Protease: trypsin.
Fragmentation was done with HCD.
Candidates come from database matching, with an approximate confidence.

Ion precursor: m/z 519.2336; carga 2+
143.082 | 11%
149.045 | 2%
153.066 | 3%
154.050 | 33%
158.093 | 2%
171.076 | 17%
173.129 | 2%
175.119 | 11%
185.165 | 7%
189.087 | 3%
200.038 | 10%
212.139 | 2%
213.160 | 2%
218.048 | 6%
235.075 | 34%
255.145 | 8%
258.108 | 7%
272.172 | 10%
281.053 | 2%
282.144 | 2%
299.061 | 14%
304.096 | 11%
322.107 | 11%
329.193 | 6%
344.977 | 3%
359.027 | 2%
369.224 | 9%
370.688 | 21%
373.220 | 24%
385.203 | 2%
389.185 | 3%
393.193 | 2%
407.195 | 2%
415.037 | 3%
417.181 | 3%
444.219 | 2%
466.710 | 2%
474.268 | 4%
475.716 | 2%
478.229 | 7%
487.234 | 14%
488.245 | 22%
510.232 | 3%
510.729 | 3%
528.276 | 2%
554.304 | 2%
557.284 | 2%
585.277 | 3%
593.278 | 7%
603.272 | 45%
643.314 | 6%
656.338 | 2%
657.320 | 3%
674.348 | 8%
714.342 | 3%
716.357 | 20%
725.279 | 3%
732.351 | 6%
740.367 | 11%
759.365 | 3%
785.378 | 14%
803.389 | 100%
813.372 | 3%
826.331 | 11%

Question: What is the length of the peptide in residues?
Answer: Peptide length = 9 residues.

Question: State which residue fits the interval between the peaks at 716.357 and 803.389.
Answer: It works out to 87.032, which fits serine (S) (residue mass 87.032).

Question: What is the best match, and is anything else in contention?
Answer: SM(ox)SIDDTPR
Confidence in the match: high, 99%
Close rivals: -

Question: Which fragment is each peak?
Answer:
- y1-NH3+, 158.093
- b2-CH4SO+, 171.076
- y1+, 175.119
- b2+, 235.075
- y2-NH3+, 255.145
- b3-CH4SO+, 258.108
- y2+, 272.172
- b3-H2O+, 304.096
- b3+, 322.107
- y3+, 373.220
- y7-H2O++, 393.193
- b4-H2O+, 417.181
- y8-H2O++, 466.710
- y8++, 475.716
- precursor-CH4SO++, 487.234
- y4+, 488.245
- y5+, 603.272
- y6+, 716.357
- y7-H2O+, 785.378
- y7+, 803.389

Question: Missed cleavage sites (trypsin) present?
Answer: None were missed.

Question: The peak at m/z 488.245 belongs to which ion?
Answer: m/z 488.245 corresponds to y4+, i.e. the last 4 residues (DTPR), charge 1+.